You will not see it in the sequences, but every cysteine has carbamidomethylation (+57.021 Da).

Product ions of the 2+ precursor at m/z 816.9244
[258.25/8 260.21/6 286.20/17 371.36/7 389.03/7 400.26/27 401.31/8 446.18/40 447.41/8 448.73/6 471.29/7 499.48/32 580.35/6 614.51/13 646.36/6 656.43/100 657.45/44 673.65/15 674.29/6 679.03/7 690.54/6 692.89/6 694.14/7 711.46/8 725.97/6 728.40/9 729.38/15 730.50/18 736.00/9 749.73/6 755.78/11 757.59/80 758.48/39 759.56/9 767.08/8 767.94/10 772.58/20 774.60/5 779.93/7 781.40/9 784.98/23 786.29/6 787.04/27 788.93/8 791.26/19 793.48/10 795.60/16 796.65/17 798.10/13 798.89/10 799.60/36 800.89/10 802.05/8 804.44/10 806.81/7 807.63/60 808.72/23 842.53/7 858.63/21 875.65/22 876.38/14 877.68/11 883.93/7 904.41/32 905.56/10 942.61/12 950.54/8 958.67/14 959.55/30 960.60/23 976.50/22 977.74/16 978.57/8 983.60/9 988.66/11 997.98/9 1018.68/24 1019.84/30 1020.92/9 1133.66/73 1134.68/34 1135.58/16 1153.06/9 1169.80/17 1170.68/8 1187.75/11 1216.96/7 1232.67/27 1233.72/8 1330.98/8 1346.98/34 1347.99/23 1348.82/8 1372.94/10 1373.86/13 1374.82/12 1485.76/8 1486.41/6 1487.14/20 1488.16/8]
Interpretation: VWNVDNFTPIGEIK as its M+1 isotope (0.75) or VWNVDN[+0.9840]FTPIGEIK (0.10)
Either deamidation, or the instrument picked a heavier isotope.
From protein: Kinesin-like protein KIF21B (Kif21b, Q9QXL1); Residues: 1573-1586; Organism: Mus musculus
Interpreted peaks, assuming the first: 656.43 -> y6, 757.59 -> y7, 1133.66 -> y10, 807.63 -> precursor-H2O++, 657.45 -> y6 isotope, 446.18 -> y4, 758.48 -> y7 isotope, 1134.68 -> y10 isotope, 1346.98 -> y12, 499.48 -> b4, 904.41 -> y8, 959.55 -> b8-NH3, 400.26 -> b3, 1232.67 -> y11, 1018.68 -> y9, 960.60 -> b8-NH3 isotope, 1347.99 -> y12 isotope, 976.50 -> b8, 875.65 -> b7, 286.20 -> b2, 614.51 -> b5, 905.56 -> y8 isotope, 728.40 -> b6, 711.46 -> b6-NH3, 1233.72 -> y11 isotope, 258.25 -> a2, 767.08 -> y13++, 401.31 -> b3 isotope, 1485.76 -> b13, 471.29 -> a4, 371.36 -> y3-H2O, 260.21 -> y2

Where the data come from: The sample comes from Mus musculus. Digestion enzyme: trypsin. Instrument used: Orbitrap Exploris 480. Fragmentation used: CID. Fragments were measured at unit resolution, so match them within 0.5 m/z.